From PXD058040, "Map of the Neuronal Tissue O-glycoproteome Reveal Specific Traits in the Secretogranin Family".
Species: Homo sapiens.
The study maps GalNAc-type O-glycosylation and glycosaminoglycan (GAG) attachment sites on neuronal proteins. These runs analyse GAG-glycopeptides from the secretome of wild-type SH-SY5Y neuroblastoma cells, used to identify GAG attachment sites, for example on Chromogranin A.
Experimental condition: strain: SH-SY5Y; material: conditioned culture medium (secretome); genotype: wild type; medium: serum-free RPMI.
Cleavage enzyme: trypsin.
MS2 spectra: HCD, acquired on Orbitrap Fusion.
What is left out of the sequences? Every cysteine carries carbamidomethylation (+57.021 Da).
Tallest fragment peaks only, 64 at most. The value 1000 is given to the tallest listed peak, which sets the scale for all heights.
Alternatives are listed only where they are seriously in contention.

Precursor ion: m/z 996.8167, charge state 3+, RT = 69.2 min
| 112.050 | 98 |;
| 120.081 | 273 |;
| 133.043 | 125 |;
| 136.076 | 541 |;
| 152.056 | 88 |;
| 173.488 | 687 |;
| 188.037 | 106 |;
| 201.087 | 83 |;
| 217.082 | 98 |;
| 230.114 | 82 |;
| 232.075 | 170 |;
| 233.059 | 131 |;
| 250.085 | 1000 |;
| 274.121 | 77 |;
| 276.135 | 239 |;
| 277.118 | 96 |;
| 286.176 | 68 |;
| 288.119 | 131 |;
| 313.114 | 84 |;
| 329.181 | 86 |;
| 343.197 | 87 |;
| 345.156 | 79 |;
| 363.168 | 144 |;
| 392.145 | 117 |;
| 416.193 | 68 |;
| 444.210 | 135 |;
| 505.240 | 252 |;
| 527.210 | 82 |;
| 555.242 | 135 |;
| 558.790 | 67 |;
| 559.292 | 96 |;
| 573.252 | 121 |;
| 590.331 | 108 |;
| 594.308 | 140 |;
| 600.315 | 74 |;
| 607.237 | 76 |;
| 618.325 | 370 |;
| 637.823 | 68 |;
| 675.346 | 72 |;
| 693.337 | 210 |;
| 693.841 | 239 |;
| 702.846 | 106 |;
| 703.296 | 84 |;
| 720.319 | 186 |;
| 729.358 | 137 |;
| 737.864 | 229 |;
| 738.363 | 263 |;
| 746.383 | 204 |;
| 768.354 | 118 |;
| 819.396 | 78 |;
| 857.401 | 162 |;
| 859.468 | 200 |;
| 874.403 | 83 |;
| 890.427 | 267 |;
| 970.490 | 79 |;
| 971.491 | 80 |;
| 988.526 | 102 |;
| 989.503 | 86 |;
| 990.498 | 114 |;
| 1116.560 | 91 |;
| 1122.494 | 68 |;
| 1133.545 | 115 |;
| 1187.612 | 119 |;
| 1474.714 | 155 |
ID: FQSAAIGALQEASEAYLVGLFEDTNLCA (prob. 0.90)
Precursor mass error: +2.0 ppm | Intensity explained: 53% | Bond coverage: 11 of 27 | Protein: Histone H3.3 (H3-3A, P84243) | Location: 85-112 | Peptide ends: one end was not made by the enzyme | Residues the ladder does not order: F1-Q2, Q10-E11, S13-A15, Y16-L26, C27-A28
Fragment ions:
| 112.050 | 98 | <n/a>;
| 120.081 | 273 | <imm F>;
| 133.043 | 125 | <imm C(cam)>;
| 136.076 | 541 | <imm Y>;
| 152.056 | 88 | <n/a>;
| 173.488 | 687 | <n/a>;
| 188.037 | 106 | <n/a>;
| 201.087 | 83 | <internal EA>;
| 217.082 | 98 | <internal SE>;
| 230.114 | 82 | <internal SAA>;
| 232.075 | 170 | <y(2)-H2O>;
| 233.059 | 131 | <n/a>;
| 250.085 | 1000 | <y(2)>;
| 274.121 | 77 | <internal LC>;
| 276.135 | 239 | <b(2)>;
| 277.118 | 96 | <internal FE>;
| 286.176 | 68 | <n/a>;
| 288.119 | 131 | <internal EAS>;
| 313.114 | 84 | <n/a>;
| 329.181 | 86 | <internal TNL>;
| 343.197 | 87 | <internal SAAI>;
| 345.156 | 79 | <b(3)-H2O>;
| 363.168 | 144 | <b(3)>;
| 392.145 | 117 | <internal FED>;
| 416.193 | 68 | <b(4)-H2O>;
| 444.210 | 135 | <internal DTNL>;
| 505.240 | 252 | <b(5)>;
| 527.210 | 82 | <n/a>;
| 555.242 | 135 | <n/a>;
| 558.790 | 67 | <n/a>;
| 559.292 | 96 | <n/a>;
| 573.252 | 121 | <n/a>;
| 590.331 | 108 | <a(6)>;
| 594.308 | 140 | <n/a>;
| 600.315 | 74 | <b(6)-H2O>;
| 607.237 | 76 | <n/a>;
| 618.325 | 370 | <b(6)>;
| 637.823 | 68 | <n/a>;
| 675.346 | 72 | <b(7)>;
| 693.337 | 210 | <n/a>;
| 693.841 | 239 | <n/a>;
| 702.846 | 106 | <n/a>;
| 703.296 | 84 | <n/a>;
| 720.319 | 186 | <n/a>;
| 729.358 | 137 | <b(8)-NH3>;
| 737.864 | 229 | <n/a>;
| 738.363 | 263 | <n/a>;
| 746.383 | 204 | <b(8)>;
| 768.354 | 118 | <n/a>;
| 819.396 | 78 | <n/a>;
| 857.401 | 162 | <n/a>;
| 859.468 | 200 | <b(9)>;
| 874.403 | 83 | <n/a>;
| 890.427 | 267 | <n/a>;
| 970.490 | 79 | <n/a>;
| 971.491 | 80 | <n/a>;
| 988.526 | 102 | <n/a>;
| 989.503 | 86 | <n/a>;
| 990.498 | 114 | <n/a>;
| 1116.560 | 91 | <b(11)>;
| 1122.494 | 68 | <n/a>;
| 1133.545 | 115 | <n/a>;
| 1187.612 | 119 | <b(12)>;
| 1474.714 | 155 | <b(15)>